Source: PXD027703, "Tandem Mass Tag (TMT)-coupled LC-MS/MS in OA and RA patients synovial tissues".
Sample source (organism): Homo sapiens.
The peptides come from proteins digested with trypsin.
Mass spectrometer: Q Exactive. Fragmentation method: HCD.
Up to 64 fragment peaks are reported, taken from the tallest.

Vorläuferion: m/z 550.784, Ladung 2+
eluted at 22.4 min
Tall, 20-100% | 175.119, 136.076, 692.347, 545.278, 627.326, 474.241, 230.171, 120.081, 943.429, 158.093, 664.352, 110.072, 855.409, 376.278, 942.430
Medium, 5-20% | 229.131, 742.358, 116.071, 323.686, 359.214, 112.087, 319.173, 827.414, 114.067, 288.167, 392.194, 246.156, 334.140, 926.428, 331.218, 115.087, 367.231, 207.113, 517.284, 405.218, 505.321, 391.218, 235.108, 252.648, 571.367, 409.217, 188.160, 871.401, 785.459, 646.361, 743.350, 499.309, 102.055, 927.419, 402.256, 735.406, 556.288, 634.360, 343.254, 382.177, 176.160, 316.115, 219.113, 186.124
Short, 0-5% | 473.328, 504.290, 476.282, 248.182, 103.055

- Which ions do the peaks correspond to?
  175.119	y(1) +R
246.156	y(2) +A
409.217	y(3) +Y
556.288	y(4) +F
627.326	y(5) +A
742.358	y(6) +D
359.214	b(1) +(tmt)-E
474.241	b(2) +D
545.278	b(3) +A
692.347	b(4) +F
855.409	b(5) +Y
158.093	y(1)-NH3
229.131	y(2)-NH3
392.194	y(3)-NH3
331.218	a(1)
517.284	a(3)
664.352	a(4)
827.414	a(5)
207.113	internal-YA-CO
219.113	internal-AF
235.108	internal-YA
334.140	internal-DAF
382.177	internal-AFY
102.055	imm(E)
112.087	imm(R-NH3)
120.081	imm(F)
136.076	imm(Y)
230.171	whole tag

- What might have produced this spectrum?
  1. (tmt)-EDAFYAR: 0.99

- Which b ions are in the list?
  b1, b2, b3, b4 and b5.

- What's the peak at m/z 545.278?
  Ion: b(3). m/z: 545.278. Corresponds to the first 3 residues (EDA), charge 1+.

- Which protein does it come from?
  Membrane-bound acylglycerophosphatidylinositol O-acyltransferase MBOAT7 (MBOAT7, Q96N66), residues 219 to 225.

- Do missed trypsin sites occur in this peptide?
  Missed sites: 0.